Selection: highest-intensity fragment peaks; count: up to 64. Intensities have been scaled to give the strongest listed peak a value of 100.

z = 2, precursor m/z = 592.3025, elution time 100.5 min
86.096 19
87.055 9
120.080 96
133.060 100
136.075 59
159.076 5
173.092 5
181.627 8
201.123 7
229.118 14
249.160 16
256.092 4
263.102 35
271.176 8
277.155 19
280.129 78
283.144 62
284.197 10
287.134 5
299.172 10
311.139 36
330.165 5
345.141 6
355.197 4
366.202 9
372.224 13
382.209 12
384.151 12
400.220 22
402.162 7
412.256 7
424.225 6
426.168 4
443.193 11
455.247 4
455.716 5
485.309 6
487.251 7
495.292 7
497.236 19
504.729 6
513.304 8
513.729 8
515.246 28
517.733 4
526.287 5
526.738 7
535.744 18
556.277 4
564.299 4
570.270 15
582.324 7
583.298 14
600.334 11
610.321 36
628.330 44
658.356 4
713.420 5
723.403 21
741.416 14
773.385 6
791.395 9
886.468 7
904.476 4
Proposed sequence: LDTGAGLIYFN
Est. probability: 99%
Other candidates: none
PTMs: none
Matched intensity: 78%
Specificity: one end was not made by the enzyme
Ions assigned: 133.060 y1, 280.129 y2, 443.193 y3, 556.277 y4, 229.118 b2, 330.165 b3, 515.246 b6, 628.330 b7, 741.416 b8, 904.476 b9, 263.102 y2-NH3, 426.168 y3-NH3, 497.236 b6-H2O, 610.321 b7-H2O, 723.403 b8-H2O, 886.468 b9-H2O, 201.123 a2, 487.251 a6, 600.334 a7, 713.420 a8, 583.298 prec-H2O^2, 159.076 internal TG, 249.160 internal IY-CO, 277.155 internal IY, 283.144 internal YF-CO, 284.197 internal GLI, 287.134 internal TGAG, 299.172 internal GAGL, 311.139 internal YF, 345.141 internal DTGA, 424.225 internal IYF, 86.096 immonium L/I, 87.055 immonium N, 120.080 immonium F, 136.075 immonium Y

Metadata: The origin of the sample is Arabidopsis thaliana. The sample: genotype: DCS2 overexpression (YFP tag); treatment: immunoprecipitation bait DCS2 (YFP tag). Digestion protease: trypsin. Peptides were fragmented with HCD and the spectra were recorded on Orbitrap Fusion.